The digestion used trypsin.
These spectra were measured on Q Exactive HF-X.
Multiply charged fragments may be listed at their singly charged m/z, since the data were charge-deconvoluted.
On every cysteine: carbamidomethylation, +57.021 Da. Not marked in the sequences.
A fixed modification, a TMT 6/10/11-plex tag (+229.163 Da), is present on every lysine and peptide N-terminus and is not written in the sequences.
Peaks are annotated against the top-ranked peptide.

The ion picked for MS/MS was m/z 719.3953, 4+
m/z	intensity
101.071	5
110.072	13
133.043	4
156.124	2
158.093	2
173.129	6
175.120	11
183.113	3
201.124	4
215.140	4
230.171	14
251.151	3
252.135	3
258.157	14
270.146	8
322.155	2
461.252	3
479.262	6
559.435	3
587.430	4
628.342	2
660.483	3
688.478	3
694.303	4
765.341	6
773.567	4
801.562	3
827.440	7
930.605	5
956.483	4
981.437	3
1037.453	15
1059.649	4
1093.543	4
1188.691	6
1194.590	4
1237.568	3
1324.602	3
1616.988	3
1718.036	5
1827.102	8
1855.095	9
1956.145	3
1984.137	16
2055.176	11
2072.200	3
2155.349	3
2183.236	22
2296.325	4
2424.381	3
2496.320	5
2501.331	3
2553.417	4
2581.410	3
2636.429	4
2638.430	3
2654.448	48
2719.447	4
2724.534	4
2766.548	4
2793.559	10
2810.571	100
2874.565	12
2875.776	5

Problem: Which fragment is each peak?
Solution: 175.12: y1 +R, 322.16: y2 +M[Oxidation], 587.43: b1 +K, 688.48: b2 +T, 801.56: b3 +L, 930.61: b4 +E, 1059.65: b5 +E, 1188.69: b6 +E, 1616.99: b8 +AK, 1718.04: b9 +T, 1855.10: b10 +H, 1984.14: b11 +E, 2055.18: b12 +A, 2183.24: b13 +Q, 2296.33: b14 +I, 2424.38: b15 +Q, 2553.42: b16 +E, 158.09: y1-NH3, 258.16: y2-CH4SO, 628.34: y5-CH4SO, 827.44: y7-CH4SO, 956.48: y8-CH4SO, 1093.54: y9-CH4SO, 1194.59: y10-CH4SO, 559.44: a1, 660.48: a2, 773.57: a3, 1827.10: a10, 1956.15: a11, 2874.57: p, 101.07: imm. Q, 110.07: imm. H, 230.17: whole tag

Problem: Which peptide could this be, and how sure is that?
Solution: KTLEEEAKTHEAQIQEM[Oxidation]R
Posterior probability: 99%

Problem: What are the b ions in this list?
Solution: b1, b2, b3, b4, b5, b6, b8, b9, b10, b11, b12, b13, b14, b15 and b16.

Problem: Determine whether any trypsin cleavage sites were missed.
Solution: The count is 2, after K1 and K8.

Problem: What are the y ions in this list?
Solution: y1 and y2.